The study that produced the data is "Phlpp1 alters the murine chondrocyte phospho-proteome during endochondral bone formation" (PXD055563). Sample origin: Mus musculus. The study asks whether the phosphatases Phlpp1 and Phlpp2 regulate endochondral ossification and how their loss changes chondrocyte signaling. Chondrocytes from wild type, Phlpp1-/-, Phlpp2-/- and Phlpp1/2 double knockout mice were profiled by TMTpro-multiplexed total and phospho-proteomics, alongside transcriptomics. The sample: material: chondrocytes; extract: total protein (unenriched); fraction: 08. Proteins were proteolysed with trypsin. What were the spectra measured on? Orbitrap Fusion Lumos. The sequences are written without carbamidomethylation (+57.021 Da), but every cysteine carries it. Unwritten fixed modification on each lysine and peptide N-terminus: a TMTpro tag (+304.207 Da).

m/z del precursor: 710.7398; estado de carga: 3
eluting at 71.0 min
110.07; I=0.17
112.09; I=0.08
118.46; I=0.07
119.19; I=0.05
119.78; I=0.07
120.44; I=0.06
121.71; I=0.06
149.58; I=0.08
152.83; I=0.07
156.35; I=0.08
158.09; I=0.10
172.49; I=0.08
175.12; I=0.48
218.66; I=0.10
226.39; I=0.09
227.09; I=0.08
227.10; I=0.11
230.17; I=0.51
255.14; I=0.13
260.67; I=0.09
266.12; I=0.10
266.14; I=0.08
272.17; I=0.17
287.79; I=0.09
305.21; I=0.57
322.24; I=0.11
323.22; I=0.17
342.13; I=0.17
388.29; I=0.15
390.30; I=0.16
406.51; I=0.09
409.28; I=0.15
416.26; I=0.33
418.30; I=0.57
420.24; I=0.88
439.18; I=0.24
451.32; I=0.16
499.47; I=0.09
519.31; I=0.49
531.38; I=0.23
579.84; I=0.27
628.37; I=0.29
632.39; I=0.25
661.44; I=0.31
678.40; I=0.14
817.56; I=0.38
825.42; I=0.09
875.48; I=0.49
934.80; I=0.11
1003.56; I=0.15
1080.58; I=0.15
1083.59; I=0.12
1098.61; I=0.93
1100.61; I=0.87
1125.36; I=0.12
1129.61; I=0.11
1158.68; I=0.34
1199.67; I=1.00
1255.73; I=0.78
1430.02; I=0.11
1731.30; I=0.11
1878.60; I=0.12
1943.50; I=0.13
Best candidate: DVIQDPPEDLKPR (confident, 99%)
PTMs: only the fixed ones; Matched intensity: 42%; Bond coverage: 8 of 12; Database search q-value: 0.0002; Measured neutral mass: 2129.198 Da
Peak labels:
mz,ion
420.24,b1
1255.73,y8
305.21,cleaved tag
519.31,b2
875.48,b5
175.12,y1
817.56,y4
1158.68,y7
628.37,y8²⁺
579.84,y7²⁺
632.39,b3
439.18,internal DPPE
342.13,internal PED
272.17,y2
409.28,y4²⁺
255.14,y2-NH3
158.09,y1-NH3
112.09,R-NH3 immonium